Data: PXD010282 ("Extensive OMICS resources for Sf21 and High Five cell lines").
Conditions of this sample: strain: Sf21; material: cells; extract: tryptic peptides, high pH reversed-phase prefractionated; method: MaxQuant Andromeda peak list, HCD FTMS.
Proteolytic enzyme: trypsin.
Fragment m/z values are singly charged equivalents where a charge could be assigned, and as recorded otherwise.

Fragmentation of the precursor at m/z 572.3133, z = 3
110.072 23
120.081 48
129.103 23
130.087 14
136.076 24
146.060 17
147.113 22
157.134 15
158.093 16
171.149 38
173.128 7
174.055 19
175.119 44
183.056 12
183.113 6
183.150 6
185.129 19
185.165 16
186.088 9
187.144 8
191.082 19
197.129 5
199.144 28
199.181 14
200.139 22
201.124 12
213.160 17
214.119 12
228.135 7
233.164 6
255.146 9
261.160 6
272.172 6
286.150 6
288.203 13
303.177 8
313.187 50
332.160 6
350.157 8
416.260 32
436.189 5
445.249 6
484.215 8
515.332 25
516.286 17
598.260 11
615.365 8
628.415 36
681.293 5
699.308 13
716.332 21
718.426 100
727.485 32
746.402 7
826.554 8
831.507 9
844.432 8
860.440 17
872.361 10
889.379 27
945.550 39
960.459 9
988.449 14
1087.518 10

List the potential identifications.
RPDDNTW(+3.99)VVLVIAGR, probability 0.90

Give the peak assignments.
* 158.093 = y1-17
* 175.119 = y1
* 286.150 = y3-17
* 303.177 = y3
* 350.157 = b6^2
* 416.260 = y4
* 436.189 = b7-18^2
* 484.215 = b4
* 515.332 = y5
* 598.260 = b5
* 628.415 = y6
* 681.293 = b6-18
* 699.308 = b6
* 727.485 = y7
* 826.554 = y8
* 872.361 = b7-17
* 889.379 = b7
* 960.459 = a8
* 988.449 = b8
* 1087.518 = b9

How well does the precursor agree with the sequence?
+1.1 ppm, based on a calculated m/z of 572.3127.

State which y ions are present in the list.
y1, y3, y4, y5, y6, y7 and y8.